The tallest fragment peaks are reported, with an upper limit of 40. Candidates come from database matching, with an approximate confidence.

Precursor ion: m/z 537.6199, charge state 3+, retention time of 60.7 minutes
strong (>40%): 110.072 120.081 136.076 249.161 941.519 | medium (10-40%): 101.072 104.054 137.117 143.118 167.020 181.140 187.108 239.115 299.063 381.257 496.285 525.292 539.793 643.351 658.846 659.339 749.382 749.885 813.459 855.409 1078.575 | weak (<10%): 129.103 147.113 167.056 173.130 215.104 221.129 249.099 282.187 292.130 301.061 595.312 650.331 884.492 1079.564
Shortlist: {"LYQQHGAGLFDVTR(+6)": 0.99}
Modifications: a heavy SILAC label on R14; Formula: C66[13C]6H109N21O21; Monoisotopic mass: 1609.8308 Da; Explained intensity: 79%; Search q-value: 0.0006; From protein: Tripeptidyl-peptidase 1 (TPP1, O14773); Species: Homo sapiens; Observed mass: 1609.838 Da
Peak assignments:
  136.08 imm. Y
  120.08 imm. F
  249.16 a2
  941.52 y9
  110.07 imm. H
  643.35 y5
  659.34 y12-NH3 2+
  496.29 y4
  381.26 y3
  749.89 y13 2+ M+1
  539.79 y10 2+
  1078.58 y10
  658.85 y12-H2O 2+
  813.46 y7
  181.14 y1
  749.38 y13 2+
  187.11 int(DV-CO)
  101.07 imm. Q
  855.41 b8
  215.10 int(DV)
  292.13 int(YQ)
  282.19 y2
  595.31 y11-NH3 2+
  884.49 y8

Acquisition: Sample from Homo sapiens. Recorded for this sample: strain: SNU-16; material: cells; health: stomach cancer; fraction: fraction 6. Cleaved with trypsin. Tandem mass spectra were obtained on Q Exactive by means of HCD fragmentation.